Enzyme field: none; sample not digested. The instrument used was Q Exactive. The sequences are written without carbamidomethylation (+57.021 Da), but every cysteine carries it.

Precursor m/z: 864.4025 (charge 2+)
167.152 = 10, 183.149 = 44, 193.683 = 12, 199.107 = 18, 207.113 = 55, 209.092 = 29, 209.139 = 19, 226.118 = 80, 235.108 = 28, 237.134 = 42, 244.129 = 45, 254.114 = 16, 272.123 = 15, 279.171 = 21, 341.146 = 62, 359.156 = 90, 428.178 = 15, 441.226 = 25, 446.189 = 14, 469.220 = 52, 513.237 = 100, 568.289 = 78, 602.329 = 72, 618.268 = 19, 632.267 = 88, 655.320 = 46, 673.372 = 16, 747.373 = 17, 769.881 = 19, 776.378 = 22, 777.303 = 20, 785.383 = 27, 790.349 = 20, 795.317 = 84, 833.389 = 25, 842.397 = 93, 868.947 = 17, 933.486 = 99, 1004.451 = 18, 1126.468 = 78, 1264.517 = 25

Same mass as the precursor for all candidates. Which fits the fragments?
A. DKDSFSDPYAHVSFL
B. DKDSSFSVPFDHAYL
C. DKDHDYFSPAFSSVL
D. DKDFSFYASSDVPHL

Final answer: A, DKDSFSDPYAHVSFL. Matches (b and y ions) = 10 for A, 3 for B, 2 for C and 3 for D.

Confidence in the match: secure
Labelled peaks: 207.113 SF-28 internal, 209.139 HV-28 internal, 226.118 b2-18, 235.108 SF internal, 237.134 HV internal, 244.129 b2, 279.171 y2, 341.146 b3-18, 359.156 b3, 428.178 b4-18, 446.189 b4, 469.220 PYAH internal, 568.289 PYAHV internal, 602.329 y5, 632.267 b11(2+), 655.320 PYAHVS internal, 673.372 y6, 777.303 b7-18, 795.317 b7, 933.486 y8, 1126.468 b10